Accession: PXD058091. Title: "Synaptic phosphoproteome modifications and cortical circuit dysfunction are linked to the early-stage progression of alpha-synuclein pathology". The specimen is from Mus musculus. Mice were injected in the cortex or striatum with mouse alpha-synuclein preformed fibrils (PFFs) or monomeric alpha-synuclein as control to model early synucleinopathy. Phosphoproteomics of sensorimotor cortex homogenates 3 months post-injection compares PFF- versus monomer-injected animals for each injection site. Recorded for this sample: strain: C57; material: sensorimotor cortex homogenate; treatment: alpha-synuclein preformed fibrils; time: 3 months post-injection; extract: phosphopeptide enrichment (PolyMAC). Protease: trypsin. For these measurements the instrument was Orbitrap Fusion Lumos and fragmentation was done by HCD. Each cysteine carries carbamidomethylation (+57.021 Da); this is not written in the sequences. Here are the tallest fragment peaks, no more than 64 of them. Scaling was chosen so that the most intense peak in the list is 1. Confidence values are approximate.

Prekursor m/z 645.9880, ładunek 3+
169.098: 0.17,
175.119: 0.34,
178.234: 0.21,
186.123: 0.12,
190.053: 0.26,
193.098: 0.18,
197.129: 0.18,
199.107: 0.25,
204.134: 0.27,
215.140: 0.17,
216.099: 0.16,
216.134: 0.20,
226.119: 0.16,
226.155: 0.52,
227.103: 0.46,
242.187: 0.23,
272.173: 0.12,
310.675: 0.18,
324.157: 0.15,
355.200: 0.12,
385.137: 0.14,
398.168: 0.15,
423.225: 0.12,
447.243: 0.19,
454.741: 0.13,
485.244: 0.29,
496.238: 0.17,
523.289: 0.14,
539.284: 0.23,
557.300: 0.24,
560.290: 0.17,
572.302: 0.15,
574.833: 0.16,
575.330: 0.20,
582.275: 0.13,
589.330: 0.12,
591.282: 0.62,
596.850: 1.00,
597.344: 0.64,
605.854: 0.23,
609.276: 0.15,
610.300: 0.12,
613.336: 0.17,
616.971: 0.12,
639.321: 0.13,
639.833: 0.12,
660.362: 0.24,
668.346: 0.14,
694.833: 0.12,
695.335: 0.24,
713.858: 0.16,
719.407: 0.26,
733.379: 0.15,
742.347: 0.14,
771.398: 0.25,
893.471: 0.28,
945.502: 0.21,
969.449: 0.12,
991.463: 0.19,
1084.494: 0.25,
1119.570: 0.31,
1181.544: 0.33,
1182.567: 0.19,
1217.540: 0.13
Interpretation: APKPEPVPEPKEPS[Phospho]PEK
Est. probability: 0.99
Close rivals: none close
Mods: phosphorylation on S14; Formula: C84H135N20O30P; Precursor error: +1.6 ppm; Intensity explained: 26%; Cleavages seen: 5 of 16; Taxon: Mus musculus; Observed mass: 1934.942 Da; Order not shown by the fragments: A1-P2, K3-E5, P8-E9, P10-K17
Ions assigned: b2 at 169.098 | b6++ at 310.675 | PEP internal at 324.157 | y3-H2O at 355.200 | PEPV internal at 423.225 | y8-H3PO4++ at 447.243 | y8++ at 496.238 | b5 at 523.289 | y5-H3PO4 at 539.284 | y10-H3PO4++ at 560.290 | y10++ at 609.276 | parent-H3PO4+++ at 613.336 | b7 at 719.407 | b14-H3PO4++ at 733.379 | y14-H3PO4++ at 771.398 | y8-H3PO4 at 893.471 | b9 at 945.502 | y8 at 991.463 | y10-H3PO4 at 1119.570 | y10 at 1217.540